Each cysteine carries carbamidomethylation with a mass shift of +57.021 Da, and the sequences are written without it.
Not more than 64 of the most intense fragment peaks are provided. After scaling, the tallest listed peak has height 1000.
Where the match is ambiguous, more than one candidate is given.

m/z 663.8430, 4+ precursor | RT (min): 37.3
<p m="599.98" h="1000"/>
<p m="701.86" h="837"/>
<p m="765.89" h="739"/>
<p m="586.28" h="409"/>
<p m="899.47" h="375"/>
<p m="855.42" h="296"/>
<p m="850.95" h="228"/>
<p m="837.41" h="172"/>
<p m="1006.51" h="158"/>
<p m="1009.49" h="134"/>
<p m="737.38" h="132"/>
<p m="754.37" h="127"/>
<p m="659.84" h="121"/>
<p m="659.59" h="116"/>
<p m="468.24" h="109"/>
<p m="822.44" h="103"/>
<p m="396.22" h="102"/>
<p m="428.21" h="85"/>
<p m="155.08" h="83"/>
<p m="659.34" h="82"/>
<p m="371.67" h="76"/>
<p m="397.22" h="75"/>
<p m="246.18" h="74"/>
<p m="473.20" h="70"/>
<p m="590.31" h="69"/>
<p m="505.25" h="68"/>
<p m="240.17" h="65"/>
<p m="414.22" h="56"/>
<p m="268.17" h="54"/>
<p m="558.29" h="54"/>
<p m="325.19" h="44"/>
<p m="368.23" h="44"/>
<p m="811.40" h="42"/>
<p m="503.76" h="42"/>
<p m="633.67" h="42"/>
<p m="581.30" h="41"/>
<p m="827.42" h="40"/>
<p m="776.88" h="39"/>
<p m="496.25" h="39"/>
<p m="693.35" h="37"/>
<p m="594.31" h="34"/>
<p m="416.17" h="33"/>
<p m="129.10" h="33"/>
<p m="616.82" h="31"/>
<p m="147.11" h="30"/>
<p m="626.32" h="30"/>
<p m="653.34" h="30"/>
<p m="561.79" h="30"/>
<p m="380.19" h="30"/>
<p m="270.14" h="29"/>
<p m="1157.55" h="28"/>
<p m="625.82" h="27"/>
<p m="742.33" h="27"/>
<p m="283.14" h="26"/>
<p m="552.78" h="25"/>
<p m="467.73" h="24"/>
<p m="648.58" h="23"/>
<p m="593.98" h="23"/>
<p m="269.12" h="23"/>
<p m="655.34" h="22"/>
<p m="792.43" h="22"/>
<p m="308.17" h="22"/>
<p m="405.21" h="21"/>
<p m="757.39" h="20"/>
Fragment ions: [(147.11, "y1 +K"), (246.18, "y2 +V"), (1006.51, "y8"), (503.76, "y8^2"), (653.34, "y11^2 +GNK"), (701.86, "y12^2 +P"), (468.24, "y12^3"), (737.38, "y13^2 +A"), (765.89, "y14^2 +G"), (822.44, "y15^2 +I"), (850.95, "y16^2 +G"), (899.47, "y17^2 +P"), (599.98, "y17^3"), (633.67, "y18^3 +T"), (594.31, "y23^4"), (416.17, "b3 +MFH"), (473.20, "b4 +G"), (586.28, "b5 +I"), (754.37, "b7 +PA"), (855.42, "b8 +T"), (428.21, "b8^2"), (1009.49, "b10 +PG"), (505.25, "b10^2"), (561.79, "b11^2 +I"), (590.31, "b12^2 +G"), (625.82, "b13^2 +A"), (129.10, "y1-H2O"), (693.35, "y12-NH3^2"), (837.41, "b8-H2O"), (467.73, "b9-H2O^2"), (496.25, "b10-H2O^2"), (552.78, "b11-H2O^2"), (581.30, "b12-H2O^2"), (616.82, "b13-H2O^2"), (558.29, "a5"), (827.42, "a8"), (659.34, "precursor-H2O^4"), (659.59, "precursor-NH3^4"), (155.08, "int PG"), (268.17, "int GIP"), (269.12, "int PGN"), (270.14, "int PAT"), (283.14, "int GAPG"), (308.17, "int HGI"), (325.19, "int PGIG"), (396.22, "int PGIGA"), (397.22, "int PGNK"), (626.32, "b13^2 13C"), (659.84, "precursor-NH3^4 13C")]
Rank 1: MFHGIPATPGIGAPGNKPELYEEVK
Conf.: secure
Also possible: none
Calculated mass: 2651.3418 Da | Mass error: +0.4 ppm | Bonds covered: 15 of 24

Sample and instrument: Experimental condition: run type: standard. Fragmented using HCD. Origin: chemical peptide synthesis.